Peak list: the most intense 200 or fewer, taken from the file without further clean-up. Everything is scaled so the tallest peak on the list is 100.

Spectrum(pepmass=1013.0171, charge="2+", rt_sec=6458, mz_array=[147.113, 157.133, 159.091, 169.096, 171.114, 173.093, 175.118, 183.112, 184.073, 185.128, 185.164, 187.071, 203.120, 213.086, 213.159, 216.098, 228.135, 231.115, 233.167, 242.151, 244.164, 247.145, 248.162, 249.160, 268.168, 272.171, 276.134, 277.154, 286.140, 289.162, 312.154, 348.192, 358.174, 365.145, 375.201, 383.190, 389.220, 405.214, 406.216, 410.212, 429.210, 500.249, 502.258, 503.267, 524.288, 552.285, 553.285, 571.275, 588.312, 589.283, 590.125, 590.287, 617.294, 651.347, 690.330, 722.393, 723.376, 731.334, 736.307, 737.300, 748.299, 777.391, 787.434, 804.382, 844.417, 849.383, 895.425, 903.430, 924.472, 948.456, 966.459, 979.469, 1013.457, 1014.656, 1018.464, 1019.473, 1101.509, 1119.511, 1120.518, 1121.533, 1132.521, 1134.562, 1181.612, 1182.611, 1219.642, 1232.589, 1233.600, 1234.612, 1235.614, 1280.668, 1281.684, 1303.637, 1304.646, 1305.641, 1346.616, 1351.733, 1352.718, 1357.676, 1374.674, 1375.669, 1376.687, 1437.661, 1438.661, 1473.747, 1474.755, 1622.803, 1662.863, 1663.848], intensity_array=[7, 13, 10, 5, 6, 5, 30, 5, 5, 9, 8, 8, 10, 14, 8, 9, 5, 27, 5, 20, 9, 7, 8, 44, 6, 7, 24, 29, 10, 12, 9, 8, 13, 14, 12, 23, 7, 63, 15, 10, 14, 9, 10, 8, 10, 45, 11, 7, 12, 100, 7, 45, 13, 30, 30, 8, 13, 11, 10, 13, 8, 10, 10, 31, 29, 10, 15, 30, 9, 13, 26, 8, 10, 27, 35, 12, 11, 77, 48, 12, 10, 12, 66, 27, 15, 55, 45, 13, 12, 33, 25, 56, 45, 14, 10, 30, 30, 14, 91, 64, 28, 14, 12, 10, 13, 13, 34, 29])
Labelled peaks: 147.11 y1, 157.13 internal AL-28, 171.11 internal VA, 185.13 internal AL, 213.09 internal PD, 216.10 internal NT, 242.15 internal LQ, 247.15 internal FV, 248.16 y2, 249.16 a2, 276.13 internal QF, 277.15 b2, 375.20 internal QFV, 389.22 internal LQF, 405.21 b3, 406.22 b3+i, 524.29 a4, 552.29 b4, 553.29 b4+i, 571.28 y5-18, 589.28 y5, 590.29 y5+i, 651.35 b5, 690.33 y6, 722.39 b6, 804.38 y7, 903.43 y8, 1018.46 y9, 1019.47 y9+i, 1101.51 y10-18, 1119.51 y10, 1120.52 y10+i, 1232.59 y11, 1233.60 y11+i, 1234.61 y11+2i, 1235.61 y11+3i, 1303.64 y12, 1304.65 y12+i, 1305.64 y12+2i, 1374.67 y13, 1375.67 y13+i, 1473.75 y14, 1474.76 y14+i
Top candidate: YLQFVAALTDVNTPDETK (0.99)
Modified residues: none
Intensity explained: 56%
Protein's organism: Homo sapiens
Observed mass: 2024.020 Da

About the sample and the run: Organism(s): Homo sapiens. Sample conditions: strain: SNU175. The proteins had been digested by trypsin. Frag. method: HCD.